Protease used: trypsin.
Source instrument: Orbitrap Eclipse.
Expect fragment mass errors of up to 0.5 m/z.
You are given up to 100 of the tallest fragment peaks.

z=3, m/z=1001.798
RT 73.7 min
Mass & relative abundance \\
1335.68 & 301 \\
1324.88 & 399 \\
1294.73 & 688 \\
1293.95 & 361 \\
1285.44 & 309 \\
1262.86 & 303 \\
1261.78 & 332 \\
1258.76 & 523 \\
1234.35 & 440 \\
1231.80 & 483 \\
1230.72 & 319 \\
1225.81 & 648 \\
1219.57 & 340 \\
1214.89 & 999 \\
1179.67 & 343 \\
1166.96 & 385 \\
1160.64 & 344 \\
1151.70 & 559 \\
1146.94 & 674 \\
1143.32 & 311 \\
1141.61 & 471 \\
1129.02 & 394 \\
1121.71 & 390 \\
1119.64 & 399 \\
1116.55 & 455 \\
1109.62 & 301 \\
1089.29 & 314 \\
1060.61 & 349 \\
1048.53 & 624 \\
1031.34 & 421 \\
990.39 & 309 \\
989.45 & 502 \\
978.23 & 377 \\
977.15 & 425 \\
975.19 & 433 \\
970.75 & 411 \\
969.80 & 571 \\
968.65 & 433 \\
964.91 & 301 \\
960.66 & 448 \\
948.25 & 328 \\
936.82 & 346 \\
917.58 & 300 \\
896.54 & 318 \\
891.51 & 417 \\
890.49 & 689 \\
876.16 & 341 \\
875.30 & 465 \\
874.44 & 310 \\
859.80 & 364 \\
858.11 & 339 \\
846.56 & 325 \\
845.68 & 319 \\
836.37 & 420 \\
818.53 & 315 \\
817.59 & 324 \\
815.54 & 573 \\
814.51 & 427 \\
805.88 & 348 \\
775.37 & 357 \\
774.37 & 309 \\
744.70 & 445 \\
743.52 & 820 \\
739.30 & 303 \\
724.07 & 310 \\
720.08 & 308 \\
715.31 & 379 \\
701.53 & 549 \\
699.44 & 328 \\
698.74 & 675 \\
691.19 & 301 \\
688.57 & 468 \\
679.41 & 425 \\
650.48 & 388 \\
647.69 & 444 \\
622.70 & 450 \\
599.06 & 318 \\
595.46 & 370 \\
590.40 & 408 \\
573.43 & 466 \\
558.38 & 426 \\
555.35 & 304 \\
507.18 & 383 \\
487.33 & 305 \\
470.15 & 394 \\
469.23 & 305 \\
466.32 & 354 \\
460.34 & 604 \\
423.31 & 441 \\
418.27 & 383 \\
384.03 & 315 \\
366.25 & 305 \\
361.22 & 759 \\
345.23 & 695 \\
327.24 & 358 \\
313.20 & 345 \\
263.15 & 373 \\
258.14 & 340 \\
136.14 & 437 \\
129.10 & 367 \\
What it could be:
#1 WASAKLERSHYLMHNYPAFMM(ox)EM(ox)K: 25%
#2 WASAKLERSHYLMHNYPAFM(ox)MEM(ox)K: 20%
#3 WASAKLERSHYLMHNYPAFM(ox)M(ox)EMK: 10%
Positional isomers that this scan does not fully resolve.
Observed mass: 3002.372 Da
Labelled peaks (best match): b(3) (345.23); y(20) 2+ (1294.73); y(3) (423.31); imm(Y) (136.14); y(16) 2+ (1031.34); y(9) (1179.67); b(2) (258.14); y(19) 2+ (1230.72); y(17) 2+ (1109.62)